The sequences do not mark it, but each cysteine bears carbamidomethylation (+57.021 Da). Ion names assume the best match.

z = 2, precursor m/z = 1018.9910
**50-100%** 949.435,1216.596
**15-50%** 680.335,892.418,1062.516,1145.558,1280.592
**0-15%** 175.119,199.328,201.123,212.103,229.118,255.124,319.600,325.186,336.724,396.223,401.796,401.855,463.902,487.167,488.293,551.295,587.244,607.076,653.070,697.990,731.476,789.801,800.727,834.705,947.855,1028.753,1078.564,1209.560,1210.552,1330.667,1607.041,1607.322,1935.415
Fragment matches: 175.119 (y1 +R); 551.295 (y4 +QFT); 680.335 (y5 +E); 892.418 (y7 +PD); 949.435 (y8 +G); 1062.516 (y9 +L); 1209.560 (y10 +M(ox)); 1280.592 (y11 +A); 229.118 (b2 +VE); 1145.558 (b11); 1216.596 (y11-64); 201.123 (a2); 212.103 (int(PN)); 325.186 (int(PNL)); 396.223 (int(PNLA))
Call: VEFGPNLAM(ox)LGPDEQFTR [0.99]
Modifications: oxidation on M9
Elemental formula: C90H137N23O29S
Monoisotopic mass: 2035.9673 Da
Precursor mass error: +0.1 ppm
Matched intensity: 71%
Bond coverage: 9 of 17
Measured neutral mass: 2035.967 Da
Order not shown by the fragments: V1-E2, F3-L7, P12-D13, Q15-T17

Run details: Organism: Schistosoma mansoni. Digestion protease: trypsin. Data acquired on Q Exactive HF.